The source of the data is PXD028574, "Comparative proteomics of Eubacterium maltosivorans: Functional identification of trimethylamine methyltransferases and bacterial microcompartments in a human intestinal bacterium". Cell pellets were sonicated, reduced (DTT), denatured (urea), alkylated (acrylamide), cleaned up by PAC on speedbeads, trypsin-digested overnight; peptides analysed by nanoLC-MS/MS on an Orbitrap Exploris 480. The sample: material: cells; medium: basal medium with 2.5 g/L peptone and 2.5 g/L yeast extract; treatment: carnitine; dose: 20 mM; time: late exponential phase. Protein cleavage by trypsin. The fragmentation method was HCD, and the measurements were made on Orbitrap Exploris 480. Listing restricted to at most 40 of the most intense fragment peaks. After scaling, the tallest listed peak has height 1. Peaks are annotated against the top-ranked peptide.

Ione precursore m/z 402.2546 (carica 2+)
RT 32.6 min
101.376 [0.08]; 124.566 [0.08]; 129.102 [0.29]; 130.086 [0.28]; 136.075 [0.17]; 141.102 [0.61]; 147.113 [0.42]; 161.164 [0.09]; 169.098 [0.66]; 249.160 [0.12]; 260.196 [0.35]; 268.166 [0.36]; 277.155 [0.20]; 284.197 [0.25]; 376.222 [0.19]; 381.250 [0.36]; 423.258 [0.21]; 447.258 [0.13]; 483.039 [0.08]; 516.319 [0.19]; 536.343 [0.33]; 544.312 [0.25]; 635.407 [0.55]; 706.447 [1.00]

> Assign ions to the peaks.
* 129.102 = y(1)-H2O
* 130.086 = y(1)-NH3
* 136.075 = imm Y
* 141.102 = a(2)
* 147.113 = y(1)
* 169.098 = b(2)
* 249.160 = LY-CO internal
* 260.196 = y(2)
* 268.166 = b(3)
* 277.155 = LY internal
* 284.197 = AVL internal
* 376.222 = VLY internal
* 381.250 = b(4)
* 423.258 = y(3)
* 447.258 = AVLY internal
* 516.319 = a(5)
* 536.343 = y(4)
* 544.312 = b(5)
* 635.407 = y(5)
* 706.447 = y(6)

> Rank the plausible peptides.
PAVLYIK 0.99

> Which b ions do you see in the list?
b2, b3, b4 and b5.